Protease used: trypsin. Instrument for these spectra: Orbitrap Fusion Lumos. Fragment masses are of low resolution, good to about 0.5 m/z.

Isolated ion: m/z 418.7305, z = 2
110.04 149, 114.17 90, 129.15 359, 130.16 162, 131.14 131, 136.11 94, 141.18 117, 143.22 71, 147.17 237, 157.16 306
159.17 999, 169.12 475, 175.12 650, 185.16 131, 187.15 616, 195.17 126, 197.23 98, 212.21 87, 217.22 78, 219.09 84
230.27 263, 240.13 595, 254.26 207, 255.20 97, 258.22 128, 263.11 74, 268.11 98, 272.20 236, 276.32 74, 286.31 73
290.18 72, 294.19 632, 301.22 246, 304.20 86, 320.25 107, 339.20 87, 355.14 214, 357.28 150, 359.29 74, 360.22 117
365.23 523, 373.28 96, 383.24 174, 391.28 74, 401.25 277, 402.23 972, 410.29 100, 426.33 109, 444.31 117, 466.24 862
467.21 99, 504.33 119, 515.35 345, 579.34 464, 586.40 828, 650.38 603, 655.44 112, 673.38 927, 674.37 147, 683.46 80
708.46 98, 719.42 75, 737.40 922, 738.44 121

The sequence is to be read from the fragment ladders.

Given a precursor m/z of 418.7305 and a charge of 2+, the neutral mass equals 835.446 Da.

We read the y series from the C-terminus, starting from water plus a proton (19.018):
y1 147.17: +128.15 = K/Q
y2 294.19: +147.02 = perhaps F, or M(+15.99)
y3 365.23: +71.04 = A
y4 466.24: +101.01 = T
y5 579.34: +113.10 = L/I
y6 650.38: +71.04 = A
y7 737.40: +87.02 = S
Difference between MH+ and the last y ion: 99.05 = V

b series, N-terminal end first, starting from the mass of a proton (1.007):
b ion 187.15: +186.14 = perhaps W, or A + D, or E + G, or S + V (order unknown)
b ion 258.22: +71.07 = A

Sequence with mass gaps: VSALTA<147.02>(K/Q). I and L are not distinguished.

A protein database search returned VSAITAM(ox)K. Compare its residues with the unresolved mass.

147.02 = M(ox) (calculated 147.035)
The peptide's calculated mass is 835.447 Da.

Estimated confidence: secure, 99%
Explained peaks:
mz,ion
159.17,a2
737.40,y7
466.24,y4
294.19,y2
187.15,b2
650.38,y6
240.13,b3-H2O
365.23,y3
169.12,b2-H2O
579.34,y5
129.15,y1-H2O
230.27,a3
147.17,y1
258.22,b3
738.44,y7 isotope
444.31,a5
467.21,y4 isotope
719.42,y7-H2O
290.18,y5++